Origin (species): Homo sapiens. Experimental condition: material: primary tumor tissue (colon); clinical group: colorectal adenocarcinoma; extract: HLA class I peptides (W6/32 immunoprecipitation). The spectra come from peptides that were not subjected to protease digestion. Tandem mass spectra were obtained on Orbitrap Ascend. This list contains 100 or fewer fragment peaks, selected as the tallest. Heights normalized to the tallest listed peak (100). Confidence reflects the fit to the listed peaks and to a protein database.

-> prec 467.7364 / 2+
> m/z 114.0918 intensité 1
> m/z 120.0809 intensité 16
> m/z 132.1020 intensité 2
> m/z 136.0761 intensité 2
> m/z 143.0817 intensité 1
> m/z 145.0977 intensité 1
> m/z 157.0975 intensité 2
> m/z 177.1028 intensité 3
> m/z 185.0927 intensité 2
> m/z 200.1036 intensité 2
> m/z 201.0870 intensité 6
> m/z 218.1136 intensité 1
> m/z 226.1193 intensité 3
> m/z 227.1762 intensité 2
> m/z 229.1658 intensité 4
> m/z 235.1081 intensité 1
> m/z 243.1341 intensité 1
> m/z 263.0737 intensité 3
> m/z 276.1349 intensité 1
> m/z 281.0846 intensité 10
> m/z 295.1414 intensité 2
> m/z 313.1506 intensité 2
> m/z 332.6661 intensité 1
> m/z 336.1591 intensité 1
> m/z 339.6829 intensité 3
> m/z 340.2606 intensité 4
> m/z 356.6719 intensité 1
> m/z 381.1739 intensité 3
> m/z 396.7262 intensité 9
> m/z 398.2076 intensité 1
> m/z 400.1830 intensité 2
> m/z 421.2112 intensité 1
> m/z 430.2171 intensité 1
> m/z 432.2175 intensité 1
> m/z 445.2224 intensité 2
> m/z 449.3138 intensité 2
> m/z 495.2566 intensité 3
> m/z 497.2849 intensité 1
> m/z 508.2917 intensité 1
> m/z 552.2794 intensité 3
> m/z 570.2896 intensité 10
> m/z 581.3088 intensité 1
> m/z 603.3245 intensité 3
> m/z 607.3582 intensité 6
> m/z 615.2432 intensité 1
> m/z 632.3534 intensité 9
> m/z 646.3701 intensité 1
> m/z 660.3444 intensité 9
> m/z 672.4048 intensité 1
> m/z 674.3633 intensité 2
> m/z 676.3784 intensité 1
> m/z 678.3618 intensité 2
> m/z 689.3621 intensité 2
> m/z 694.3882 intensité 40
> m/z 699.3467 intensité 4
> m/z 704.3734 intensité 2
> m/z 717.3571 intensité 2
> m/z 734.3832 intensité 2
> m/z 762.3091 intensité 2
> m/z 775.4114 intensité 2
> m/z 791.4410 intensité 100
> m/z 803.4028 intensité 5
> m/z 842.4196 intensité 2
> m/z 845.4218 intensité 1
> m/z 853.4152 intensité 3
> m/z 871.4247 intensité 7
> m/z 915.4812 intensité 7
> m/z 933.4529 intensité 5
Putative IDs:
1. SPQSIGFQA	99%
Modified residues: none; Calculated monoisotopic mass: 933.4556 Da; Error: +2.8 ppm; Intensity explained: 18%; Backbone bonds with an ion: 6 of 8; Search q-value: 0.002; From protein: Protein-L-isoaspartate(D-aspartate) O-methyltransferase (PCMT1, P22061); Species: Homo sapiens; Measured neutral mass: 933.458 Da
Annotation: y2 (218.1136); b2 (185.0927); b3 (313.1506); b4 (400.1830); b6 (570.2896); b7 (717.3571); b8 (845.4218); y2-H2O (200.1036); y2-NH3 (201.0870); b3-H2O (295.1414); b5-H2O (495.2566); b6-H2O (552.2794); b7-H2O (699.3467); a2 (157.0975); a7 (689.3621); immonium F (120.0809)